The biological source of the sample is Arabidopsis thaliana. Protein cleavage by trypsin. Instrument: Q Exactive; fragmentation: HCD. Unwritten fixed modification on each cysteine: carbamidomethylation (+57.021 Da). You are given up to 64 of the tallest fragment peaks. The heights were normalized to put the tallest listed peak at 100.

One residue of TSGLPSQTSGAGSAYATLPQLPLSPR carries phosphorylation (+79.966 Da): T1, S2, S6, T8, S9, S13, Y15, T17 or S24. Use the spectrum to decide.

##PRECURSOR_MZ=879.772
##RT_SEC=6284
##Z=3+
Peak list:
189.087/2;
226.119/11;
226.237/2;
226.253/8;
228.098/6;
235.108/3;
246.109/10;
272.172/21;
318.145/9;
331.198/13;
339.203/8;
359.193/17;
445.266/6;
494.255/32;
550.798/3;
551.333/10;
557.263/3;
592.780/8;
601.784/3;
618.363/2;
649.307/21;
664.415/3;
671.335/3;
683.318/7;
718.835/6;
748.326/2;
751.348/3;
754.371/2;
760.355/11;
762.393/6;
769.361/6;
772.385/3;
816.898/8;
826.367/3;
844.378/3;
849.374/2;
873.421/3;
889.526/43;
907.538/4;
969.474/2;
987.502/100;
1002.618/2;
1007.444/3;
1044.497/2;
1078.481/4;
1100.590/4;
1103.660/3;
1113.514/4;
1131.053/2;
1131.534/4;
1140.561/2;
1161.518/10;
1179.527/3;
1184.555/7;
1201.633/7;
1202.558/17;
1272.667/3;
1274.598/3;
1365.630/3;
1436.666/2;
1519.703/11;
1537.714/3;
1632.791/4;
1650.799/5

The modification is on S24: TSGLPSQTSGAGSAYATLPQLPLS(ph)PR. The assignment to S24 agrees with y8++ at 494.255, y5 at 649.307 and y8 at 987.502, while the assignment to T17 does not. The observation of y8++ at 494.255, y5 at 649.307 and y8 at 987.502 is consistent with S24 and inconsistent with Y15. The ion evidence from y8++ at 494.255, y5 at 649.307 and y8 at 987.502 matches a modified S24 and not a modification on S13.

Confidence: very high, 99%
What each peak is:
* 987.502 = y8
* 889.526 = y8-H3PO4
* 494.255 = y8++
* 272.172 = y2
* 649.307 = y5
* 359.193 = b4
* 1202.558 = b14
* 331.198 = a4
* 226.119 = internal PQ
* 1519.703 = b17-H2O
* 246.109 = b3
* 551.333 = y5-H3PO4
* 339.203 = internal LPQ
* 1184.555 = b14-H2O
* 1201.633 = y10
* 445.266 = y8-H3PO4++
* 762.393 = y6
* 228.098 = b3-H2O
* 1650.799 = b18
* 1131.534 = b13
* 1100.590 = y9
* 1632.791 = b18-H2O
* 1113.514 = b13-H2O
* 1365.630 = b15
* 1537.714 = b17
* 664.415 = y6-H3PO4
* 873.421 = y7-NH3
* 1103.660 = y10-H3PO4
* 671.335 = b7
* 550.798 = y9++
* 1272.667 = y11
* 235.108 = internal AY
* 772.385 = b8
* 1436.666 = b16
* 189.087 = b2
* 1131.053 = y22-H2O++
* 754.371 = b8-H2O
* 1002.618 = y9-H3PO4
* 1044.497 = b12